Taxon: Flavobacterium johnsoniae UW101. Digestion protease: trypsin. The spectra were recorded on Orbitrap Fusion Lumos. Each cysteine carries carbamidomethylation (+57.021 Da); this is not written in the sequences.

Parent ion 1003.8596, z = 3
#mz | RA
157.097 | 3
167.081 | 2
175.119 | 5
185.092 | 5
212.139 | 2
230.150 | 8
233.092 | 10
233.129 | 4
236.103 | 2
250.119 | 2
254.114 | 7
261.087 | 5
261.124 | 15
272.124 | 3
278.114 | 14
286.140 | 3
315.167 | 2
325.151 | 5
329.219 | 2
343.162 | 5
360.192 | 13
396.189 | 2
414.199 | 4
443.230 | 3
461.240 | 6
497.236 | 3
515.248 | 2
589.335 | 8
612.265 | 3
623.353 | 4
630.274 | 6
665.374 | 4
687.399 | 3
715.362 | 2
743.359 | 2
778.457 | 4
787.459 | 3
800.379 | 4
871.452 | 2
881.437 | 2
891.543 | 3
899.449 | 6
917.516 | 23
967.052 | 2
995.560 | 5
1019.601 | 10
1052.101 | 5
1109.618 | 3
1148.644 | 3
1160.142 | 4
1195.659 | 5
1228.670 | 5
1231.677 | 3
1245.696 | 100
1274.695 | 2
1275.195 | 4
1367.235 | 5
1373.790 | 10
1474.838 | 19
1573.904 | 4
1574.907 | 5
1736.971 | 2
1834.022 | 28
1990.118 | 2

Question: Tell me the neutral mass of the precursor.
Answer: Take the m/z, subtract 1.00728, multiply what remains by 3, and you get 3008.557 Da.

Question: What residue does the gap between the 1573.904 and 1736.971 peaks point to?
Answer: Subtraction gives 163.067, which matches the residue mass of tyrosine (Y) (163.063).

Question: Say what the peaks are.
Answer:
* 175.119 = y1 +R
* 665.374 = y5
* 778.457 = y6 +L
* 891.543 = y7 +L
* 1019.601 = y9 +GA
* 1148.644 = y10 +E
* 1245.696 = y11 +P
* 623.353 = y11++
* 1373.790 = y12 +K
* 687.399 = y12++
* 1474.838 = y13 +T
* 1573.904 = y14 +V
* 787.459 = y14++
* 1736.971 = y15 +Y
* 1834.022 = y16 +P
* 917.516 = y16++
* 967.052 = y17++ +V
* 1990.118 = y18 +G
* 995.560 = y18++
* 1052.101 = y19++ +L
* 1109.618 = y20++ +D
* 1160.142 = y21++ +T
* 1195.659 = y22++ +A
* 1274.695 = y24++ +SA
* 278.114 = b2 +YN
* 1228.670 = y11-NH3
* 261.087 = b2-NH3
* 250.119 = a2
* 157.097 = internal GV
* 167.081 = internal PS-H2O
* 185.092 = internal PS
* 212.139 = internal TK-H2O
* 230.150 = internal TK
* 233.129 = internal PY-CO
* 254.114 = internal PSS-H2O
* 261.124 = internal PY
* 272.124 = internal PSS
* 286.140 = internal DLG
* 329.219 = internal VTK
* 343.162 = internal PSSA
* 360.192 = internal VPY
* 414.199 = internal PSSAA
* 461.240 = internal PYVT
* 515.248 = internal PSSAAT
* 589.335 = internal PYVTK
* 1275.195 = y24++ 13C
* 1574.907 = y14 13C

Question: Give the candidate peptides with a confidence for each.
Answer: YNPSSAATDLGVPYVTKPEGALLAQYKR 99%

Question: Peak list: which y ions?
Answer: y1, y5, y6, y7, y9, y10, y11, y12, y13, y14, y15, y16, y17, y18, y19, y20, y21, y22 and y24.

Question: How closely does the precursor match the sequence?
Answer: Error in ppm: -1.3 (calculated m/z 1003.8609).

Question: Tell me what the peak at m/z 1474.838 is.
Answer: The ion y13 accounts for m/z 1474.838: the last 13 residues (TKPEGALLAQYKR), charge 1+.